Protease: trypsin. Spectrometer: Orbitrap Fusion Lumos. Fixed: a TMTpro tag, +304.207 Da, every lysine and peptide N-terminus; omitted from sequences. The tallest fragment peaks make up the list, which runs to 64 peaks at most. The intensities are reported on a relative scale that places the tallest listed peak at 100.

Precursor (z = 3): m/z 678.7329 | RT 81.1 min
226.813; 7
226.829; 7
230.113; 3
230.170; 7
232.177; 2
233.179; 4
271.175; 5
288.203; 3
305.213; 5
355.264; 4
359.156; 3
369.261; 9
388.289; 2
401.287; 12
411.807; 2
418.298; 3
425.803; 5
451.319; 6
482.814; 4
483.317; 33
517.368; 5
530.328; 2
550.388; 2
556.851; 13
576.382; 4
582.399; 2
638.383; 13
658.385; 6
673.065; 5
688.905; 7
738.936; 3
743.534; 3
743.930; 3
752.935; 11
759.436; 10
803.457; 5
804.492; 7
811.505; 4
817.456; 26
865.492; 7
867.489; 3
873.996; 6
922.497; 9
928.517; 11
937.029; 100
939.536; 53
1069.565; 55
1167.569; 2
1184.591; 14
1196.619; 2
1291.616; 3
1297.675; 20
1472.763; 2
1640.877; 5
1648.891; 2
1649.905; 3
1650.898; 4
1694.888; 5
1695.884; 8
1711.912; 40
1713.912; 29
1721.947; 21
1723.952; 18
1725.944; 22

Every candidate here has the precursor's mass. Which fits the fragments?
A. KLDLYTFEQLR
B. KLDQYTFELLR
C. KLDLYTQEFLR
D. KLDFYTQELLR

KLDFYTQELLR, option D. b and y ions that find a matching peak: 8 for A, 12 for B, 8 for C and 18 for D.

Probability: 0.99
Interpreted peaks:
y_2-NH3	271.175
y_2	288.203
intact tag	305.213
internal TQE	359.156
b_1^2+	369.261
y_3	401.287
b_2^2+	425.803
b_3^2+	483.317
y_4	530.328
b_4^2+	556.851
b_5^2+	638.383
y_5	658.385
b_6^2+	688.905
b_7-H2O^2+	743.930
b_7^2+	752.935
y_6	759.436
b_8^2+	817.456
b_9-NH3^2+	865.492
b_9^2+	873.996
y_7	922.497
y_8	1069.565
y_9-NH3	1167.569
y_9	1184.591
y_10	1297.675